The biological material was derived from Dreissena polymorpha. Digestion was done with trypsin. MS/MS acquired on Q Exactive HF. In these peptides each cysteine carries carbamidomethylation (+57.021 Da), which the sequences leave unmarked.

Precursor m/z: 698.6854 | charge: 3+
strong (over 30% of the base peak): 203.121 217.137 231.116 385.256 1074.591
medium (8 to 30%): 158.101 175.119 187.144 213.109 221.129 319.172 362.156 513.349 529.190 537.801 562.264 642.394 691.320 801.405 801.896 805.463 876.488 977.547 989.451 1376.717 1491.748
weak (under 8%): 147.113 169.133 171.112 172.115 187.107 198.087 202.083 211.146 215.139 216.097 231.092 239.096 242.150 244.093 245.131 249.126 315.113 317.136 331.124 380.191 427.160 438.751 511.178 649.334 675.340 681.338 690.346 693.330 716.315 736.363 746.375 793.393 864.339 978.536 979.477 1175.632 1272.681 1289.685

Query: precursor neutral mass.
The m/z less the proton mass (1.00728), all multiplied by 3, is 2093.034 Da.

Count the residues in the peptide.
Residues: 18.

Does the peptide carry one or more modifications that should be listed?
None to report.

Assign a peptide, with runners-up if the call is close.
MVMIQDSNTPTAYEKPLR
Est. probability: 0.99

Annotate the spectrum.
* 175.119 = y(1)+
* 198.087 = int. NT-H2O
* 202.083 = int. SN
* 203.121 = a(2)+
* 211.146 = int. PL
* 216.097 = int. NT
* 217.137 = int. MI-CO
* 231.116 = b(2)+
* 242.150 = int. IQ
* 244.093 = int. QD
* 245.131 = int. MI
* 331.124 = int. QDS
* 362.156 = b(3)+
* 385.256 = y(3)+
* 438.751 = y(7)++
* 513.349 = y(4)+
* 537.801 = y(9)++
* 642.394 = y(5)+
* 690.346 = int. PTAYEK
* 746.375 = y(13)++
* 801.405 = y(14)-H2O++
* 801.896 = y(14)-NH3++
* 805.463 = y(6)+
* 876.488 = y(7)+
* 977.547 = y(8)+
* 1074.591 = y(9)+
* 1175.632 = y(10)+
* 1289.685 = y(11)+
* 1376.717 = y(12)+
* 1491.748 = y(13)+

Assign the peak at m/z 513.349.
Identity of m/z 513.349: y(4)+ - the last 4 residues (KPLR), charge 1+.

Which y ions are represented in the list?
y1, y3, y4, y5, y6, y7, y8, y9, y10, y11, y12 and y13.

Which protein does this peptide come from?
K Homology domain-containing protein (DPMN_166888, A0A9D4EXT1), residues 266 to 283; it is shared, with other genes numbering 1.